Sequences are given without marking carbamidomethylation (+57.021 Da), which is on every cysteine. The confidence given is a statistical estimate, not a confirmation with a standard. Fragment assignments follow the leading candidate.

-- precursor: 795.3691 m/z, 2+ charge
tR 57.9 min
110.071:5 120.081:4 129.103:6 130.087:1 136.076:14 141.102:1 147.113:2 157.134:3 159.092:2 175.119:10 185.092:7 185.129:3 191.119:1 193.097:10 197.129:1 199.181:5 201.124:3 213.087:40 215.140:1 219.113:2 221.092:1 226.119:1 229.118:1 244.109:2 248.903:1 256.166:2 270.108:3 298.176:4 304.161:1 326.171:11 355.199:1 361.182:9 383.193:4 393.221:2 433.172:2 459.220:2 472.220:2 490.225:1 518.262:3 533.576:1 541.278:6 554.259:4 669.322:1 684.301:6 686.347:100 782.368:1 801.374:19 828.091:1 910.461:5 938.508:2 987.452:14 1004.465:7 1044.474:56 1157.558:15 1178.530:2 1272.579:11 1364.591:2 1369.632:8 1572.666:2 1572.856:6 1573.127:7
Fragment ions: 175.119 y1 +R; 304.161 y2 +E; 361.182 y3 +G; 490.225 y4 +E; 686.347 y6 +PV; 801.374 y7 +D; 987.452 y8 +W; 1044.474 y9 +G; 1157.558 y10 +I; 1272.579 y11 +D; 1369.632 y12 +P; 221.092 b2 +GY; 433.172 b4 +PD; 472.220 y4-H2O; 669.322 y6-NH3; 193.097 a2; 185.092 int PD-CO; 197.129 int PV; 201.124 int DI-CO; 213.087 int PD; 229.118 int DI; 244.109 int GW; 326.171 int PDI; 383.193 int PDIG; 684.301 int PDIGWD; 136.076 Imm-Y; 159.092 Imm-W
First choice: GYPDIGWDPVEGER
Estimated confidence: very high
Close rivals: none close
Modified residues: none
Formula: C71H100N18O24
Calculated monoisotopic mass: 1588.7158 Da
Residues whose order the peaks leave open: G1-Y2, P9-V10

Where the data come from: Organism of origin: Schistosoma mansoni. Cleaved with trypsin.